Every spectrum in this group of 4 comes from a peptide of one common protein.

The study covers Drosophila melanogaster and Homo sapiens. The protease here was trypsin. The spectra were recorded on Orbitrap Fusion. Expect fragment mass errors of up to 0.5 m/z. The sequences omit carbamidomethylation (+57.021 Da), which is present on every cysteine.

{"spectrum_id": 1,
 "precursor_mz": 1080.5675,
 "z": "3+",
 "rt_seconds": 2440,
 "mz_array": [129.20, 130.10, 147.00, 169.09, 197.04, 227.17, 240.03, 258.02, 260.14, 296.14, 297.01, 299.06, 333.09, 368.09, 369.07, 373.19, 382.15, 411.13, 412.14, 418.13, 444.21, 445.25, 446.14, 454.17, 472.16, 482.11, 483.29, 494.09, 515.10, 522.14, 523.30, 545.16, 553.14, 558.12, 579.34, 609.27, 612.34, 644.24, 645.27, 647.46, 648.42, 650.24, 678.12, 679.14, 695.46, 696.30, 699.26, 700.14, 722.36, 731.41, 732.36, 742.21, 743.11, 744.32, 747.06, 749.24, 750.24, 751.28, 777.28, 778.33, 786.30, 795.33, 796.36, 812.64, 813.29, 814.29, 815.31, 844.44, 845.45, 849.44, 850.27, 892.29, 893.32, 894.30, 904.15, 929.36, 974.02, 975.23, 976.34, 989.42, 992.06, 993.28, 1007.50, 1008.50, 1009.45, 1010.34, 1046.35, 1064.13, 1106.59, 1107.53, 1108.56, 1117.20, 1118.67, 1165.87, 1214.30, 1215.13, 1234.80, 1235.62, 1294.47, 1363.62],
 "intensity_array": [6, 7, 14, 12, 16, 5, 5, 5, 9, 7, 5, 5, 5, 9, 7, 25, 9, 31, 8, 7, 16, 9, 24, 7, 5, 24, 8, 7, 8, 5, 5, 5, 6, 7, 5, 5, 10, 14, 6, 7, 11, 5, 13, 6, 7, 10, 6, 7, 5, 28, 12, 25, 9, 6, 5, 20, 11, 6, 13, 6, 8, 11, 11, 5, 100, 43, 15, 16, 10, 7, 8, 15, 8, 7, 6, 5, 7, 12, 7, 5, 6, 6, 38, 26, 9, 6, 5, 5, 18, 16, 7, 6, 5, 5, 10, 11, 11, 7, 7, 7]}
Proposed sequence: LGGAM[Oxidation]PQAAPPTDAPVVDTAEQVYISSLALLK
Confidence: confident
Peaks accounted for:
- y1, 147.00
- y2, 260.14
- b4, 299.06
- y3, 373.19
- a5, 418.13
- y4, 444.21
- b5, 446.14
- b13^2, 612.34
- y6, 644.24
- y6+i, 645.27
- b15^2, 696.30
- y7, 731.41
- y7+i, 732.36
- b8, 742.21
- b8+i, 743.11
- b17-18^2, 786.30
- b9-18 or b17^2, 795.33
- b9, 813.29
- b9+i, 814.29
- y8, 844.44
- y8+i, 845.45
- b10-18, 892.29
- y9, 1007.50
- y9+i, 1008.50
- y10, 1106.59
- y10+i, 1107.53
- y23^2, 1214.30
- b14, 1294.47

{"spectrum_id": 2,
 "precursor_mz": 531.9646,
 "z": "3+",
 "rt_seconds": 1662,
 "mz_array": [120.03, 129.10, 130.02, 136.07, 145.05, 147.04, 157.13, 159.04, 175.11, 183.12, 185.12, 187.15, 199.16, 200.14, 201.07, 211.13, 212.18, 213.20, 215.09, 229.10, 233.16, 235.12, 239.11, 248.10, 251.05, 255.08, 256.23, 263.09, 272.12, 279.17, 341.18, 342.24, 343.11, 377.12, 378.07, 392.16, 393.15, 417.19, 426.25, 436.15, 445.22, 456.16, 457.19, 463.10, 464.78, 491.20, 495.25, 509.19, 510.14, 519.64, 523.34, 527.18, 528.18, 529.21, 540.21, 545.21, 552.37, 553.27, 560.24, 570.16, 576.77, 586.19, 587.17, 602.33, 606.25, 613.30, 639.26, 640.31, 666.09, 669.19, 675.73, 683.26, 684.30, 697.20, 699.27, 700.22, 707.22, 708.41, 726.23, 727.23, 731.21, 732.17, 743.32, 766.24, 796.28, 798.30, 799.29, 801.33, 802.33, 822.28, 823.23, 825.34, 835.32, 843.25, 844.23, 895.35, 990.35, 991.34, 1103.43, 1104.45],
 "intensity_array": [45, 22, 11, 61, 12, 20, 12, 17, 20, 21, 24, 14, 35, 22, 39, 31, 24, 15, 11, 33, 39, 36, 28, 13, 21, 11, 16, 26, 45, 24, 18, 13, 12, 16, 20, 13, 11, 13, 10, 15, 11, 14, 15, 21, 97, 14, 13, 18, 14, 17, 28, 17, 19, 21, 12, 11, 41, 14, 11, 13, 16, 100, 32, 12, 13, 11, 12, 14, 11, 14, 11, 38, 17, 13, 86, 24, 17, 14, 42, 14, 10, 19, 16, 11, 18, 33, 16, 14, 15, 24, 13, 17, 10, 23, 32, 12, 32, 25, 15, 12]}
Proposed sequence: LINPNMLVLGQEPR
Confidence: confident
Peaks accounted for:
- y1, 175.11
- a2, 199.16
- y3^2, 201.07
- y2-17, 255.08
- y2, 272.12
- b3, 341.18
- y8^2, 456.16
- y4, 529.21
- b5, 552.37
- b5+i, 553.27
- y5, 586.19
- y5+i, 587.17
- b6, 683.26
- y6, 699.27
- y6+i, 700.22
- b7, 796.28
- y7, 798.30
- y7+i, 799.29
- b8, 895.35

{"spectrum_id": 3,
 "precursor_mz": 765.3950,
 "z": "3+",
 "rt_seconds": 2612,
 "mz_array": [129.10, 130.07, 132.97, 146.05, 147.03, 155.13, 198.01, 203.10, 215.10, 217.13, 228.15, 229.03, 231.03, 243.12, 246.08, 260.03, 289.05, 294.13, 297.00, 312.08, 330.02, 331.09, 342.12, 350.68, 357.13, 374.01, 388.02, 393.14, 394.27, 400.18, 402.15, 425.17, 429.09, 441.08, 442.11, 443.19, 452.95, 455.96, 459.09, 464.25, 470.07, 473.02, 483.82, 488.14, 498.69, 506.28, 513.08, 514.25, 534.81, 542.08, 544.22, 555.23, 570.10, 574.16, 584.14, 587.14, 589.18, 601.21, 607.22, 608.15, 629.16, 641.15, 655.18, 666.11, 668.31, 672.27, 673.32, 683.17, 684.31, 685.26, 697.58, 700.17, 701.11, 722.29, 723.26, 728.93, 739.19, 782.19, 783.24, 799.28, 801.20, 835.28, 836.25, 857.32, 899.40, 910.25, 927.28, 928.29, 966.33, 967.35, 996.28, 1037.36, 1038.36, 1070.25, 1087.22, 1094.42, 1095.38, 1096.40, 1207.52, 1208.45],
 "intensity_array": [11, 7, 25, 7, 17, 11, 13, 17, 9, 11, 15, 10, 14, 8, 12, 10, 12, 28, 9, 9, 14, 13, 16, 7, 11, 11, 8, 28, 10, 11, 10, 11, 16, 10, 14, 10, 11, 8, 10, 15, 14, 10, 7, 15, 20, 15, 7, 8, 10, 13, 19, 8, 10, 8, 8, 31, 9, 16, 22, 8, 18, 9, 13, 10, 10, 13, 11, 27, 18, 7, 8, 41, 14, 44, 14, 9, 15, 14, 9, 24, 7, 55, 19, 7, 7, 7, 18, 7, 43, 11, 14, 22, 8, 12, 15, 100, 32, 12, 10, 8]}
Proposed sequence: VMQNNIVQCLGAMLDTIVFK
Confidence: confident
Peaks accounted for:
- y1, 147.03
- b2, 231.03
- y2 or b5^2, 294.13
- b6^2, 350.68
- y3, 393.14
- y3+i, 394.27
- b4, 473.02
- y8^2, 483.82
- y4-18, 488.14
- y4, 506.28
- b5-17, 570.10
- b5, 587.14
- y5-18, 589.18
- y5, 607.22
- y5+i, 608.15
- b11^2, 629.16
- b6-17, 683.17
- b6, 700.17
- b6+i, 701.11
- y6, 722.29
- y6+i, 723.26
- b7-17, 782.19
- b7-17+i, 783.24
- b7, 799.28
- y7, 835.28
- y7+i, 836.25
- a8, 899.40
- b8-17, 910.25
- b8, 927.28
- b8+i, 928.29
- y8, 966.33
- y8+i, 967.35
- y9, 1037.36
- y9+i, 1038.36
- y10, 1094.42
- y10+i, 1095.38
- y11, 1207.52
- y11+i, 1208.45

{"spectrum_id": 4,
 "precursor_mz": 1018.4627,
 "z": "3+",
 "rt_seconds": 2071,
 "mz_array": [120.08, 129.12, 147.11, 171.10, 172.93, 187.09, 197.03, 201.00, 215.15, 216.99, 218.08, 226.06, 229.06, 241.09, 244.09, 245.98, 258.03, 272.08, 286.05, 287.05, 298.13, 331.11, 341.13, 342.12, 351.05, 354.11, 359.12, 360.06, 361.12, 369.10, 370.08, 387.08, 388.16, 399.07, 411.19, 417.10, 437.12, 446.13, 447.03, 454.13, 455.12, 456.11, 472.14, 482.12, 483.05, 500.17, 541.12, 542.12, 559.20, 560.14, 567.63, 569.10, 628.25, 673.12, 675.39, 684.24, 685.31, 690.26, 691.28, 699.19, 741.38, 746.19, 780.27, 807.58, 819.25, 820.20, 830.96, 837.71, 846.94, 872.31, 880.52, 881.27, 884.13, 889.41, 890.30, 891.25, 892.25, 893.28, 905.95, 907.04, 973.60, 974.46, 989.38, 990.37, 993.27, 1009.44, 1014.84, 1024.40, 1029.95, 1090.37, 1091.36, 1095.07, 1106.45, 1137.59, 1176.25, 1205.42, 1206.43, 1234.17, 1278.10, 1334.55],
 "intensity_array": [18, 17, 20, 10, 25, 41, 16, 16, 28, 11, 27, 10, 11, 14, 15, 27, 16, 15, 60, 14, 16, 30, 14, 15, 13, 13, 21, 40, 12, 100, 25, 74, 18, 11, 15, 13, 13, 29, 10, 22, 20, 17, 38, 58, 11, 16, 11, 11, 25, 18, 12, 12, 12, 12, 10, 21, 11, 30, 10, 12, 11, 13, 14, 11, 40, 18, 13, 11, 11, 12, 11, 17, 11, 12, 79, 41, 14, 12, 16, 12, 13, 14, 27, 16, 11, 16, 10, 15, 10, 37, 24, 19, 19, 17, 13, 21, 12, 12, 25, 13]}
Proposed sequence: DGLTLSDYNEHCSINEDTVAEMLDLAK
Confidence: confident
Peaks accounted for:
- y1, 147.11
- b2, 172.93
- y2-17, 201.00
- y2, 218.08
- a3, 258.03
- b3, 286.05
- y3, 331.11
- b4-18, 369.10
- b4-18+i, 370.08
- b4, 387.08
- b4+i, 388.16
- y4, 446.13
- y4+i, 447.03
- a5, 472.14
- b5-18, 482.12
- b5-18+i, 483.05
- b5, 500.17
- y5, 559.20
- b7-18, 684.24
- b7-18+i, 685.31
- y6, 690.26
- y6+i, 691.28
- y7, 819.25
- y7+i, 820.20
- y8-18, 872.31
- y8, 890.30
- y8+i, 891.25
- y9, 989.38
- y9+i, 990.37
- y10, 1090.37
- y19^2, 1095.07
- y11, 1205.42
- y11+i, 1206.43
- y21^2, 1234.17
- y12, 1334.55

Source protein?
26S proteasome non-ATPase regulatory subunit 14 (Rpn11, Q9V3H2, Drosophila melanogaster).

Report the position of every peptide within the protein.
LGGAMPQAAPPTDAPVVDTAEQVYISSLALLK (7-38), LINPNMLVLGQEPR (160-173), DGLTLSDYNEHCSINEDTVAEMLDLAK (225-251), VMQNNIVQCLGAMLDTIVFK (289-308).

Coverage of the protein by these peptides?
93 of 308 residues covered (30%).